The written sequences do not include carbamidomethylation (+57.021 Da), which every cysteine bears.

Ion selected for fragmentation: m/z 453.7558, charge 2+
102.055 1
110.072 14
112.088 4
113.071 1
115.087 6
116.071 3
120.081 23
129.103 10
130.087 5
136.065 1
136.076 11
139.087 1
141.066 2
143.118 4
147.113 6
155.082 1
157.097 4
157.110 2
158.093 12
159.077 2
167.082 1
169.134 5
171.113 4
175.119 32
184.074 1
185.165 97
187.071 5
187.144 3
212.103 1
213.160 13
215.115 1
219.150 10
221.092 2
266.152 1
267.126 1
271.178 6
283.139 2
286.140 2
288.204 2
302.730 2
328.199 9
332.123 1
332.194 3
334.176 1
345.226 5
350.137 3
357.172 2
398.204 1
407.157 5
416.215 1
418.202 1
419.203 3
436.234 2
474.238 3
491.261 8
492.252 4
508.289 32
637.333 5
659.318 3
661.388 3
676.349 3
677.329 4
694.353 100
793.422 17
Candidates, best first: {"LVGEYGLR": "99%"}
Monoisotopic mass: 905.4971 Da
Bonds covered: 7 of 7
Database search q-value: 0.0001
Protein: 40S ribosomal protein S9 (un-16, Q7SDY7)
Residues: 28-35
Taxon: Neurospora crassa
Observed mass: 905.497 Da
Order taken from the database: none
Fragment assignments: Imm-E 102.06 | Imm-R-NH3 112.09 | int(VG-CO) 129.10 | Imm-Y 136.08 | int(GL-CO) 143.12 | int(VG) 157.10 | y1-H2O 157.11 | y1-NH3 158.09 | int(GE-CO) 159.08 | int(GL) 171.11 | y1 175.12 | a2 185.17 | int(GE) 187.07 | b2 213.16 | int(YG) 221.09 | y2-NH3 271.18 | int(VGE) 286.14 | y2 288.20 | y3-NH3 328.20 | int(GEY-H2O) 332.12 | int(YGL) 334.18 | y3 345.23 | int(GEY) 350.14 | int(GEYG) 407.16 | y4-NH3 491.26 | y4 508.29 | y5 637.33 | y6-H2O 676.35 | y6-NH3 677.33 | y6 694.35 | y7 793.42

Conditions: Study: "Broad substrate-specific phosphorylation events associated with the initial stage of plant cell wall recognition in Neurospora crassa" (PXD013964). The material is from Neurospora crassa. Experimental condition: strain: FGSC 2489; genotype: wild type; medium: Vogel's salts, pre-grown on 2% sucrose; treatment: glucomannodextrins; dose: 2 mM; time: 2 minute; extract: IMAC phosphopeptide enrichment. The digest was prepared with trypsin. Which instrument? Q Exactive.